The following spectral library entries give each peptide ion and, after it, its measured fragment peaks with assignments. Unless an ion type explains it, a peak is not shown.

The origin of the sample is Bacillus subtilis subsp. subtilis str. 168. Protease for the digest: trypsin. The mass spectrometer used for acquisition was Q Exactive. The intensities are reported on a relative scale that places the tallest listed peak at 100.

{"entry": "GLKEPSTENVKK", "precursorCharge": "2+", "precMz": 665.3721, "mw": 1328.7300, "x": [1159.633, 1055.535, 1031.539, 1013.523, 902.496, 628.295, 529.225, 507.269, 488.320, 451.754, 428.251, 410.240, 400.255, 299.209, 286.140, 281.196, 275.208, 258.146, 242.186, 240.134, 171.114, 147.113, 143.118, 130.087, 129.103], "rel_int": [8, 2, 14, 6, 70, 6, 3, 2, 3, 1, 37, 14, 2, 10, 2, 2, 5, 2, 1, 9, 3, 4, 10, 3, 100], "assignment": ["y10", "b10", "y9", "y9-H2O", "y8", "internal-PSTENV", "internal-PSTEN", "y9-H2O++", "y4", "y8++", "b4", "b4-H2O", "a4", "b3", "internal-PST", "b3-H2O", "y2", "internal-KE", "internal-LK", "internal-KE-H2O", "b2", "y1", "a2", "y1-NH3", "y1-H2O"]}
Chance of being right: 99%